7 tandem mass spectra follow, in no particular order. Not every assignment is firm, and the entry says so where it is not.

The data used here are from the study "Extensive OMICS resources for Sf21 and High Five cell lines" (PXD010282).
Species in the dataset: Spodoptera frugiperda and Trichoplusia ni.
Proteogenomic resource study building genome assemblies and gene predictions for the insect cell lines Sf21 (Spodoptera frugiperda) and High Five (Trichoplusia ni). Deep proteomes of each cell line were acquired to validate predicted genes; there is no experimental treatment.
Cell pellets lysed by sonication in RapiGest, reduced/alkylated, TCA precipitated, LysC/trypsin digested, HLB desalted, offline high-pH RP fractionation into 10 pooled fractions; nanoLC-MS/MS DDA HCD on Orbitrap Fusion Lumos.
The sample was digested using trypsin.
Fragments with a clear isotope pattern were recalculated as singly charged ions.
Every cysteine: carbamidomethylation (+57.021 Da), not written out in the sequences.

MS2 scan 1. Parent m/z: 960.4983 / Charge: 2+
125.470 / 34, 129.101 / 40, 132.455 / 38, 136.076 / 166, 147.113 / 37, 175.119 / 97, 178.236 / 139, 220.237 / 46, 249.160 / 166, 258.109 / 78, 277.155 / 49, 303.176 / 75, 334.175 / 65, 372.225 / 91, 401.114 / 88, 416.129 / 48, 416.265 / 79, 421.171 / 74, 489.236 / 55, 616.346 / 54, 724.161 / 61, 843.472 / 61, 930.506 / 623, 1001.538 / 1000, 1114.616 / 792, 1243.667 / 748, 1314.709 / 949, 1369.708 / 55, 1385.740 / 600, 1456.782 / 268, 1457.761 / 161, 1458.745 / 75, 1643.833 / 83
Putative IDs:
  LYGEAAAELASNLAELQR at M+1 (firm)
Modifications: none
Precursor neutral mass: 1918.982 Da (M+1 peak)
Stretches of unproven order: L1-Y2, N12-L13, A14-E15
Interpreted peaks: y9 (1001.538) | y12 (1314.709) | y10 (1114.616) | y11 (1243.667) | y8 (930.506) | y13 (1385.740) | y14 (1456.782) | imm. Y (136.076) | a2 (249.160) | y1 (175.119) | y3 (416.265) | internal-GEA (258.109) | y2 (303.176) | internal-YGEA (421.171) | b3 (334.175) | y7 (843.472) | y5 (616.346) | b2 (277.155)

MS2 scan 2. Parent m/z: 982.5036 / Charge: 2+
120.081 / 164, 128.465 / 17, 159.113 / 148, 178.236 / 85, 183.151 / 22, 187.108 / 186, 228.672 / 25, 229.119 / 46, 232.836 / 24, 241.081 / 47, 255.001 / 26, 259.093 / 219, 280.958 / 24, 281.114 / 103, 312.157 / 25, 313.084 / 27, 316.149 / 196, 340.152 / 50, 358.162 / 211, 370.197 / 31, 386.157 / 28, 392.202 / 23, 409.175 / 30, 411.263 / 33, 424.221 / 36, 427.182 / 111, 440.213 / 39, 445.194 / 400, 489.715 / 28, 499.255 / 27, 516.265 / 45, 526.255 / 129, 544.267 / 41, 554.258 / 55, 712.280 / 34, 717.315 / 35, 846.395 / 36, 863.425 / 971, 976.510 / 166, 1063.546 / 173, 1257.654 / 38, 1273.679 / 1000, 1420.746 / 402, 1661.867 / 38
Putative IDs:
  SVEEVFPLSLPNLN[Deamidated]NYK (tentative)
  SVEEVFPLSLPN[Deamidated]LNNYK (speculative)
The site of the modification is ambiguous.
Precursor neutral mass: 1962.993 Da
Interpreted peaks (best match): y11 (1273.679) | y7 (863.425) | y12 (1420.746) | b4 (445.194) | internal-EE (259.093) | internal-VEE (358.162) | b3 (316.149) | b2 (187.108) | y9 (1063.546) | y8 (976.510) | imm. F (120.081) | a2 (159.113) | b5-H2O (526.255) | b4-H2O (427.182) | internal-PNLN[Deamidated]N (554.258) | internal-VEE-H2O (340.152) | internal-EE-H2O (241.081) | internal-VE (229.119) | a5 (516.265) | b5 (544.267) | internal-PNLN[Deamidated] (440.213) | y7-NH3 (846.395) | y3 (424.221) | internal-PLSL (411.263)

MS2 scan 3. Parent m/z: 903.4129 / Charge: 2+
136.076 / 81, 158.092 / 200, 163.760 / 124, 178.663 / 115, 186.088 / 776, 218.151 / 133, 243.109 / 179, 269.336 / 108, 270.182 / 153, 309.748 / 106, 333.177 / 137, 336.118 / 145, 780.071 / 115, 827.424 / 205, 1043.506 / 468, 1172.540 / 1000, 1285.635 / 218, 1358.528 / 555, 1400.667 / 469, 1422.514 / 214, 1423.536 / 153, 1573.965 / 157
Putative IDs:
  NAGYDIESEN[Ammonia-loss]NGIIDAK (speculative)
  NAGYDIESENN[Ammonia-loss]GIIDAK (speculative)
The site of the modification is ambiguous.
Precursor neutral mass: 1804.811 Da
Interpreted peaks (best match): y11 (1172.540) | b2 (186.088) | y13 (1400.667) | y10 (1043.506) | y12 (1285.635) | y8 (827.424) | a2 (158.092) | b3 (243.109) | internal-GYD (336.118) | y3 (333.177) | y2 (218.151) | imm. Y (136.076)

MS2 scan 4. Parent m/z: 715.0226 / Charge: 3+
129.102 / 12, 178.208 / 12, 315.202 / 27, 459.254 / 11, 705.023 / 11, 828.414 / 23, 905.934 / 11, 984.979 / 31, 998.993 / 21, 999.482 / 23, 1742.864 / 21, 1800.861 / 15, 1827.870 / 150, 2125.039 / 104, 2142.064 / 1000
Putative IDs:
  RPNRPSIASN[Deamidated]NSSSSQSGPAK (speculative)
  RPN[Deamidated]RPSIASNNSSSSQSGPAK (speculative)
  RPNRPSIASNN[Deamidated]SSSSQSGPAK (speculative)
The site of the modification is ambiguous.
Precursor neutral mass: 2142.046 Da
Interpreted peaks (best match): y20-H2O++ (984.979) | y3 (315.202) | b20++ (998.993) | y1-H2O (129.102) | y5 (459.254) | b18-H2O++ (905.934)

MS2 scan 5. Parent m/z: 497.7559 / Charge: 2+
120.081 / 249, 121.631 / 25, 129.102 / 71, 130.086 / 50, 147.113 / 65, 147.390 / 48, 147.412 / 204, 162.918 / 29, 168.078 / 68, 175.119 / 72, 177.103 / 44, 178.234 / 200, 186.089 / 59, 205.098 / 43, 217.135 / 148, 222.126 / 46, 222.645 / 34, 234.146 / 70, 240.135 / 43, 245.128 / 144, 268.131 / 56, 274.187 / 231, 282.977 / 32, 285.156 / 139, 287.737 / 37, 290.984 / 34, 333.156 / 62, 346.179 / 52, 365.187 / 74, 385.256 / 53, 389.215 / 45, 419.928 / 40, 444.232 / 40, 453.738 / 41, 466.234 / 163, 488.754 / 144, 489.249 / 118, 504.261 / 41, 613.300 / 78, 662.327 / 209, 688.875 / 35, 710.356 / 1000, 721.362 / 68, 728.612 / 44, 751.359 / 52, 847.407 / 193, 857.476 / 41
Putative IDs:
  QGVPFTMSK (firm)
Modifications: none
Mass error: +1.9 ppm
Precursor neutral mass: 993.497 Da
Stretches of unproven order: Q1-G2
Interpreted peaks: y6 (710.356) | imm. F (120.081) | y4 (466.234) | internal-PF-CO (217.135) | precursor-H2O++ (488.754) | internal-PF (245.128) | b3 (285.156) | y5 (613.300) | y3 (365.187) | y1-H2O (129.102) | y2 (234.146) | b2-H2O (168.078) | y1 (147.113) | b2 (186.089) | b3-NH3 (268.131) | internal-PFT (346.179) | y1-NH3 (130.086)

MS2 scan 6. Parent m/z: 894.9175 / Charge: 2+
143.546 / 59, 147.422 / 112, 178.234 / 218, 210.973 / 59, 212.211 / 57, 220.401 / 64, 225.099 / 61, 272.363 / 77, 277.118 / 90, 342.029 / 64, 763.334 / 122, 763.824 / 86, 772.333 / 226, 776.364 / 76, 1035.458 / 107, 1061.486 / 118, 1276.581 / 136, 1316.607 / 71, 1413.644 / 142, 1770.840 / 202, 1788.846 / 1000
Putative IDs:
  EFVHSQGLDHEQNVK + a sodium ion in place of a proton (+21.982 Da) (site open) (tentative)
Precursor neutral mass: 1787.820 Da
Interpreted peaks: b13++ (772.333) | y12 (1413.644) | y11 (1276.581) | b13-H2O++ (763.334) | y9 (1061.486) | b2 (277.118) | b13-NH3++ (763.824) | y6 (776.364)

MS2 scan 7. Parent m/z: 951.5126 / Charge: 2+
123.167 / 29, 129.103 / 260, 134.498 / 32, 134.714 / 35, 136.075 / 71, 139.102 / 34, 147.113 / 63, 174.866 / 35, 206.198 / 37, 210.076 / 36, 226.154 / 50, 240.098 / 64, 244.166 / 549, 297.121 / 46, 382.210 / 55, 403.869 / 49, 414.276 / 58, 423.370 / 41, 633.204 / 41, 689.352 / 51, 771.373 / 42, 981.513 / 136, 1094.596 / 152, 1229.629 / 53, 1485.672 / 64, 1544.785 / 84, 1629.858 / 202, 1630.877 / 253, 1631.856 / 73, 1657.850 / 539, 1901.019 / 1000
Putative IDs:
  RSPQSSQPLIYTEGLPK at M+1 (good)
Modifications: none
Precursor neutral mass: 1901.011 Da (M+1 peak)
Stretches of unproven order: R1-Q7, P8-L9, Y11-E13
Interpreted peaks: precursor (1901.019) | y2 (244.166) | b15 (1657.850) | y1-H2O (129.103) | a15 (1629.858) | b10 (1094.596) | b9 (981.513) | b14 (1544.785) | imm. Y (136.075) | y1 (147.113) | y4 (414.276) | y2-H2O (226.154) | b7 (771.373)